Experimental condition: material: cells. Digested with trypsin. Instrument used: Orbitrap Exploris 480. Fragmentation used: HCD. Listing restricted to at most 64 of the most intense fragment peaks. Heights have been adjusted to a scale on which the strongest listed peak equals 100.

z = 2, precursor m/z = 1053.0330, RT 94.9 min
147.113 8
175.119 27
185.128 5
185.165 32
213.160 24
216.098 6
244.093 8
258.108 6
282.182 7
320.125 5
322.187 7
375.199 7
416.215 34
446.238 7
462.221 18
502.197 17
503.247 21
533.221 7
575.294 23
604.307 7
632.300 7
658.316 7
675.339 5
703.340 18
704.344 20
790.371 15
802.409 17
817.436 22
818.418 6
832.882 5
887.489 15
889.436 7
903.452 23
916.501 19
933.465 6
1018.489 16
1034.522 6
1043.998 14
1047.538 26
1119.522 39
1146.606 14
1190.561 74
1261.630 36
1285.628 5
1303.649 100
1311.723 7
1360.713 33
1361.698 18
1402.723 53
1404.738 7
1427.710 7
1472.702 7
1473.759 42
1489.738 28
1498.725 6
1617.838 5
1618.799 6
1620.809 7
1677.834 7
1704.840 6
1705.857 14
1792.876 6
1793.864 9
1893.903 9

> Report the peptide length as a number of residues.
Length: 20 residues.

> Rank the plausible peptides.
- LAQDGFAVLATDLSQEAAER (99%)

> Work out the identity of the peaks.
1303.649 -> y12, 1190.561 -> y11, 1402.723 -> b14, 1473.759 -> y14, 1119.522 -> y10, 185.165 -> VL-CO internal, 175.119 -> y1, 213.160 -> VL internal, 903.452 -> y8, 703.340 -> b7, 802.409 -> b8, 1018.489 -> y9, 790.371 -> y7, 244.093 -> QD internal, 375.199 -> y3, 1620.809 -> y15, 1677.834 -> y16, 446.238 -> y4, 632.300 -> b6, 604.307 -> a6, 216.098 -> SQ internal, 1792.876 -> y17, 258.108 -> QE internal, 1285.628 -> y12-H2O, 185.128 -> b2, 320.125 -> DGF internal